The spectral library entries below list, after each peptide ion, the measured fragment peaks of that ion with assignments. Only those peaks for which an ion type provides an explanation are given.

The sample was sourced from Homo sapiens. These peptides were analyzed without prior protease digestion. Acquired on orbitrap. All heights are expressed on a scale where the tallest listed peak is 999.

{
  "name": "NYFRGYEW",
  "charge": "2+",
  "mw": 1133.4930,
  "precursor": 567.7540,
  "peakList": [[120.081, 999, "F immonium"], [136.076, 942, "Y immonium"], [159.092, 325, "W immonium"], [205.097, 385, "y1"], [250.119, 595, "a2"], [278.114, 77, "b2"], [316.129, 152, "y2-18"], [581.282, 82, "b4"], [621.281, 88, "b5-17"], [638.305, 80, "b5"], [710.324, 78, "y5"], [857.394, 555, "y6"], [902.416, 590, "a7"], [930.409, 177, "b7"]]
}
Conf.: 0.99

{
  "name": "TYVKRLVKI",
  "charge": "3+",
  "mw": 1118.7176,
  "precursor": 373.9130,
  "peakList": [[112.087, 36, "R-17 immonium"], [132.102, 189, "y1"], [136.076, 999, "Y immonium"], [237.124, 797, "a2"], [243.171, 37, "y2-17"], [260.197, 121, "y2"], [265.119, 53, "b2"], [384.272, 87, "internal-VKR"], [497.355, 231, "internal-VKRL"], [547.336, 45, "internal-YVKR"], [628.450, 50, "y5"], [756.544, 227, "y6"], [855.616, 226, "y7"], [1018.674, 138, "y8"]]
}
Conf.: 0.99

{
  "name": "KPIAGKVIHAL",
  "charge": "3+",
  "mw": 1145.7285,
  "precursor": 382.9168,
  "peakList": [[110.071, 999, "H immonium"], [132.102, 349, "y1"], [203.139, 186, "y2"], [226.155, 61, "b2"], [257.161, 103, "internal-AGK"], [282.182, 140, "internal-PIA"], [321.229, 68, "b3-18"], [322.187, 184, "y3-18"], [339.239, 111, "b3"], [340.198, 661, "y3"], [350.218, 198, "internal-VIH"], [356.230, 111, "internal-AGKV"], [410.276, 61, "b4"], [453.282, 270, "y4"], [461.298, 73, "y9^2"], [467.297, 178, "b5"], [509.824, 112, "y10^2"], [737.469, 156, "y7"], [808.504, 646, "y8"], [921.590, 81, "y9"]]
}
Conf.: 0.99